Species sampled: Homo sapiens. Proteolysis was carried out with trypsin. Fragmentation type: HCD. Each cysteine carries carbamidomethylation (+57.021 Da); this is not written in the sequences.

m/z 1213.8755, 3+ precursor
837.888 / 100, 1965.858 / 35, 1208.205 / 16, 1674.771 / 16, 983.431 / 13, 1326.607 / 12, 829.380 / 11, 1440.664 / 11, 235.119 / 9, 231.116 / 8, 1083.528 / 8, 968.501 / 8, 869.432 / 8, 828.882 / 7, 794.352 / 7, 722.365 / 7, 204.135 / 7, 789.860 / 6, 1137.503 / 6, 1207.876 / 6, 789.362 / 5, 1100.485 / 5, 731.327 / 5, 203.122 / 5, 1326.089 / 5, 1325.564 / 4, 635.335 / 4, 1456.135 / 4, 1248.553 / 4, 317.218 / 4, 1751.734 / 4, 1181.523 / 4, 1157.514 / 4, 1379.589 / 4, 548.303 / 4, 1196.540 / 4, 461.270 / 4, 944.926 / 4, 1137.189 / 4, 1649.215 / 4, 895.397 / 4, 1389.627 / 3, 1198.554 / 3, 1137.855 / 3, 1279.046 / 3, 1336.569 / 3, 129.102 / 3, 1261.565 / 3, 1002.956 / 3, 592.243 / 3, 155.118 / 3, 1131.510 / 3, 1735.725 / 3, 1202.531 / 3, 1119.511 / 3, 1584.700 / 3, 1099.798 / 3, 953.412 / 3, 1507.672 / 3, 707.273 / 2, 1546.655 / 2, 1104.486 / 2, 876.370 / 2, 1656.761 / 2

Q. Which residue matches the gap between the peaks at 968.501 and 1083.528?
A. Taking the difference yields 115.027, in agreement with aspartate (D), residue mass 115.027.

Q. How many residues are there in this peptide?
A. A total of 33 residues.

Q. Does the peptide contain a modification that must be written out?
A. No reportable modification.

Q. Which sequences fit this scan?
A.
1. VMIEEEMKEEMKEDVDPHNGADDVFSSSGSLGK	99%

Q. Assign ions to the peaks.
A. 204.135: y2, 317.218: y3, 461.270: y5, 548.303: y6, 635.335: y7, 722.365: y8, 869.432: y9, 968.501: y10, 1083.528: y11, 1198.554: y12, 1326.607: y14, 1440.664: y15, 789.362: y16++, 1674.771: y17, 837.888: y17++, 895.397: y18++, 944.926: y19++, 1196.540: y23++, 1325.564: y25++, 1389.627: y26++, 231.116: b2, 731.327: b6, 1119.511: b9, 1248.553: b10, 1379.589: b11, 1507.672: b12, 1751.734: b14, 876.370: b14++, 1965.858: b16, 983.431: b16++, 1100.485: b18++, 1157.514: b19++, 1279.046: b22++, 1336.569: b23++, 1546.655: b27++, 129.102: y1-H2O, 1181.523: y12-NH3, 1656.761: y17-H2O, 828.882: y17-H2O++, 829.380: y17-NH3++, 203.122: a2, 1207.876: precursor-H2O+++, 1208.205: precursor-NH3+++, 235.119: internal PH, 592.243: internal PHNGAD, 789.860: y16++ M+1

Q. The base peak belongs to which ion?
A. At m/z 837.888: y17++, corresponding to the last 17 residues (PHNGADDVFSSSGSLGK), charge 2+.